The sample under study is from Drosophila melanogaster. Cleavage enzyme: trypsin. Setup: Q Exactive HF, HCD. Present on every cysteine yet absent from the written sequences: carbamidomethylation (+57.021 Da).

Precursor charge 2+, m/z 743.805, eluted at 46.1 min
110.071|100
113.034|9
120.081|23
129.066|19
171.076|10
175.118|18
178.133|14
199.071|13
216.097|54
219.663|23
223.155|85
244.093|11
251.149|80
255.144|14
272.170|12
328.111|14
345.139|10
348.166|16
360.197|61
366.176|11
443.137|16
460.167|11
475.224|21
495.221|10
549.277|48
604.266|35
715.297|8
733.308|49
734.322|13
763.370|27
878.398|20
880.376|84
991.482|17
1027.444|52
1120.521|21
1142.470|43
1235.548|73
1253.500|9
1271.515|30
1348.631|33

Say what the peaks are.
175.118 → y1 +R
360.197 → y3 +GQ
475.224 → y4 +D
604.266 → y5 +E
733.308 → y6 +E
880.376 → y7 +F
1027.444 → y8 +F
1142.470 → y9 +D
1271.515 → y10 +E
216.097 → b2 +TN
345.139 → b3 +E
460.167 → b4 +D
715.297 → y6-H2O
1253.500 → y10-H2O
199.071 → b2-NH3
328.111 → b3-NH3
443.137 → b4-NH3
244.093 → internal NE
120.081 → imm(F)

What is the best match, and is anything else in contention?
  TNEDFFEEDGQR 0.99
Probable co-eluting peptide: HLDELDVDYNPR, 2+, precursor 743.35. Ions: b2 251.149, y2 272.170, b3 366.176, b4 495.221, y4 549.277, y6 763.370, y7 878.398, y8 991.482, y9 1120.521, y10 1235.548, y11 1348.631